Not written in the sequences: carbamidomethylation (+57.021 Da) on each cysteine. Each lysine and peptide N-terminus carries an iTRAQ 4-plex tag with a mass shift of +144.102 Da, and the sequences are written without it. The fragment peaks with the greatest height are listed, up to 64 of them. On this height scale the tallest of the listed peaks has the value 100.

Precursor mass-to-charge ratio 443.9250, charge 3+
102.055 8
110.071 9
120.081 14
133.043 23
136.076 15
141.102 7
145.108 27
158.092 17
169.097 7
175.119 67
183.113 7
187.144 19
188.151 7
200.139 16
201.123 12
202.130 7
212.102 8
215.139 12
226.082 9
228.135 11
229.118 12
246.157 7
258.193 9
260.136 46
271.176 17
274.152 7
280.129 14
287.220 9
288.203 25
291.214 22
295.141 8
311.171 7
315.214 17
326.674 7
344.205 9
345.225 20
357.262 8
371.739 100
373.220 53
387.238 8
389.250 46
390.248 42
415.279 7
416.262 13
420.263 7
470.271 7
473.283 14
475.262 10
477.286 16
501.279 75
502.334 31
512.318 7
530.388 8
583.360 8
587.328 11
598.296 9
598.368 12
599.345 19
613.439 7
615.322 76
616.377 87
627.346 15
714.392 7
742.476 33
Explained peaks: 616.377 y5; 615.322 b4; 501.279 b3; 175.119 y1; 373.220 b2; 260.136 b1; 389.250 y3; 502.334 y4; 145.108 tag ion; 288.203 y2; 345.225 a2; 187.144 IT-CO internal; 599.345 y5-NH3; 271.176 y2-NH3; 158.092 y1-NH3; 200.139 NI-CO internal; 473.283 a3; 598.368 y5-H2O; 215.139 IT internal; 228.135 NI internal; 587.328 a4; 598.296 b4-NH3; 714.392 b5; 470.271 y8-H2O 2+
Sequences that fit:
1. DLQNVNITLR 99%
PTMs: only the fixed ones | Calculated mass: 1328.7534 Da | Mass error: -0.2 ppm | Matched intensity: 57% | Observed mass: 1328.753 Da | Stretches of unproven order: none

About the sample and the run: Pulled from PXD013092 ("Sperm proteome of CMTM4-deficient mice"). The sample was sourced from Mus musculus. Sample conditions: material: sperm; itraq mix: Cmtm4 knockout and wild type. Protease for the digest: trypsin. Note that the instrument was Q Exactive.